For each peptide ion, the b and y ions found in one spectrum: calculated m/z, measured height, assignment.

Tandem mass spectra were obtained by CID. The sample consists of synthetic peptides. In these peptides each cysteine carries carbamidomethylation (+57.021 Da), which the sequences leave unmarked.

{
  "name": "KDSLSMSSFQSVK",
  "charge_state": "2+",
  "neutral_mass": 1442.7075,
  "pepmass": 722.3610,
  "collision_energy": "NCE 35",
  "ms2": [[1000.477, 100, "y9"], [782.404, 75, "y7"], [1315.620, 70, "y12"], [658.314, 65, "y12^2"], [1200.593, 60, "y11"], [695.372, 50, "y6"], [913.445, 45, "y8"], [244.129, 35, "b2"], [1297.609, 35, "b12"], [599.774, 30, "b11^2"], [662.318, 30, "b6"], [531.277, 25, "b5"], [1113.561, 25, "y10"], [1198.541, 25, "b11"], [608.340, 20, "y5"], [649.308, 20, "b12^2"], [1111.509, 20, "b10"], [333.213, 15, "y3"], [444.245, 15, "b4"], [749.350, 15, "b7"], [983.450, 15, "b9"], [331.161, 10, "b3"], [461.272, 10, "y4"], [557.284, 10, "y10^2"], [600.800, 10, "y11^2"], [836.382, 10, "b8"], [418.695, 5, "b8^2"]]
}

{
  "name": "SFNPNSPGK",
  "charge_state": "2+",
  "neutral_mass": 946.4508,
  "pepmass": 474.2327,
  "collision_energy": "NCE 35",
  "ms2": [[713.358, 100, "y7"], [599.315, 71, "y6"], [235.108, 33, "b2"], [357.182, 26, "y7^2"], [301.187, 9, "y3"], [349.151, 9, "b3"], [647.278, 6, "b6"], [430.717, 3, "y8^2"], [388.219, 2, "y4"], [502.262, 2, "y5"], [300.161, 1, "y6^2"]]
}

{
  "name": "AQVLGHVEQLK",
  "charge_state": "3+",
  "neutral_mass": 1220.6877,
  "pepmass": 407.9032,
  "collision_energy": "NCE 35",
  "ms2": [[511.803, 100, "y9^2"], [462.269, 21, "y8^2"], [200.103, 18, "b2"], [299.171, 6, "b3"], [575.833, 3, "y10^2"], [616.366, 3, "y5"], [377.216, 2, "y6^2"], [388.255, 1, "y3"], [517.298, 1, "y4"]]
}

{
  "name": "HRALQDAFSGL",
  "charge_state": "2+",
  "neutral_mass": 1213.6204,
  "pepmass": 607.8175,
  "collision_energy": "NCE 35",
  "ms2": [[542.270, 100, "b10^2"], [513.759, 79, "b9^2"], [470.243, 56, "b8^2"], [939.480, 32, "b8"], [792.411, 28, "b7"], [721.374, 27, "b6"], [396.709, 26, "b7^2"], [478.288, 15, "b4"], [276.155, 11, "y3"], [423.224, 9, "y4"], [294.167, 8, "b2"], [921.468, 8, "y9"], [1083.533, 8, "b10"], [361.191, 7, "b6^2"], [494.261, 7, "y5"], [737.346, 5, "y7"], [1026.512, 3, "b9"], [1077.569, 3, "y10"], [189.123, 2, "y2"], [365.204, 1, "b3"], [850.430, 1, "y8"]]
}

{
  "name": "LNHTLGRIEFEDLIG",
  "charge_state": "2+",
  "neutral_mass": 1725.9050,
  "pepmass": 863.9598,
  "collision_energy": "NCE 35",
  "ms2": [[769.902, 100, "b13^2"], [826.444, 98, "b14^2"], [713.360, 36, "b12^2"], [655.846, 6, "b11^2"], [750.396, 5, "y13^2"], [1034.574, 5, "b9"], [905.532, 3, "b8"], [1181.643, 3, "b10"], [693.345, 2, "y6"], [792.448, 2, "b7"], [1148.595, 2, "y10"], [1310.685, 2, "b11"], [1425.712, 2, "b12"], [579.325, 1, "b5"], [591.325, 1, "b10^2"], [807.418, 1, "y14^2"], [1362.726, 1, "y12"]]
}

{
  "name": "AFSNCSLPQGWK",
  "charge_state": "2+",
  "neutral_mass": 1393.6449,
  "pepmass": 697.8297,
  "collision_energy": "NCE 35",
  "ms2": [[615.325, 100, "y5"], [588.777, 31, "y10^2"], [815.441, 23, "y7"], [780.334, 20, "b7"], [580.218, 14, "b5"], [975.472, 13, "y8"], [728.409, 11, "y6"], [1176.547, 10, "y10"], [390.214, 9, "y3"], [545.261, 9, "y9^2"], [1248.547, 9, "b11"], [333.192, 7, "y2"], [667.250, 7, "b6"], [662.311, 6, "y11^2"], [1089.515, 6, "y9"], [1005.446, 5, "b9"], [1062.467, 4, "b10"], [420.188, 3, "b4"], [219.113, 2, "b2"], [306.145, 2, "b3"], [488.239, 2, "y8^2"], [518.272, 2, "y4"]]
}

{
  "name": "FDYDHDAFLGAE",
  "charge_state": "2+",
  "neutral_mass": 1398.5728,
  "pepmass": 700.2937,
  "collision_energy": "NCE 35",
  "ms2": [[1124.468, 100, "b9"], [626.767, 54, "b11^2"], [1011.384, 45, "b8"], [591.249, 26, "b10^2"], [1181.490, 24, "b10"], [1252.512, 24, "y11"], [389.203, 22, "y4"], [864.316, 21, "b7"], [276.119, 19, "y3"], [678.252, 17, "b5"], [569.246, 14, "y10^2"], [536.271, 12, "y5"], [219.098, 6, "y2"], [562.738, 6, "b9^2"], [1137.485, 6, "y10"], [541.193, 5, "b4"], [607.309, 4, "y6"], [793.279, 4, "b6"], [263.103, 3, "b2"], [859.394, 3, "y8"], [974.421, 3, "y9"], [426.166, 2, "b3"], [487.714, 2, "y9^2"], [722.336, 2, "y7"]]
}

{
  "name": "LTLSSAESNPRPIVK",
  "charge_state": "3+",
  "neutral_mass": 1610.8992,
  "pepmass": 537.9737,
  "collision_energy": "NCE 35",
  "ms2": [[699.391, 100, "y13^2"], [642.849, 40, "y12^2"], [749.915, 14, "y14^2"], [520.298, 12, "y9^2"], [599.333, 9, "y11^2"], [215.139, 8, "b2"], [555.817, 8, "y10^2"], [456.318, 3, "y4"], [415.255, 2, "b4"], [502.287, 2, "b5"]]
}

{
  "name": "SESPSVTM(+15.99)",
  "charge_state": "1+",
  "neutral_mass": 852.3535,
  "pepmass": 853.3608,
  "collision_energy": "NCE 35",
  "ms2": [[550.254, 100, "y5"], [637.286, 52, "y6"], [587.267, 40, "b6"], [688.315, 20, "b7"], [267.101, 7, "y2"], [366.169, 4, "y3"], [304.114, 2, "b3"], [488.199, 2, "b5"], [453.201, 1, "y4"]]
}

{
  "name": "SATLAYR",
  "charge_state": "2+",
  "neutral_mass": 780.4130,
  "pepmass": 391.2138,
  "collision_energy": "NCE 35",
  "ms2": [[623.351, 100, "y5"], [409.219, 53, "y3"], [312.179, 47, "y5^2"], [522.303, 37, "y4"], [159.076, 32, "b2"], [260.124, 21, "b3"], [338.182, 21, "y2"], [373.208, 21, "b4"], [444.245, 16, "b5"]]
}

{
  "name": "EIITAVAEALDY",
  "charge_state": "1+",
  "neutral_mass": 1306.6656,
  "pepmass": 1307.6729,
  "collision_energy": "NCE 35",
  "ms2": [[898.488, 100, "b9"], [1011.572, 87, "b10"], [1126.599, 71, "b11"], [827.451, 21, "b8"], [627.371, 13, "b6"], [698.408, 13, "b7"], [681.309, 4, "y6"], [851.415, 3, "y8"], [952.462, 3, "y9"], [528.303, 2, "b5"], [780.377, 2, "y7"], [610.272, 1, "y5"], [1065.546, 1, "y10"]]
}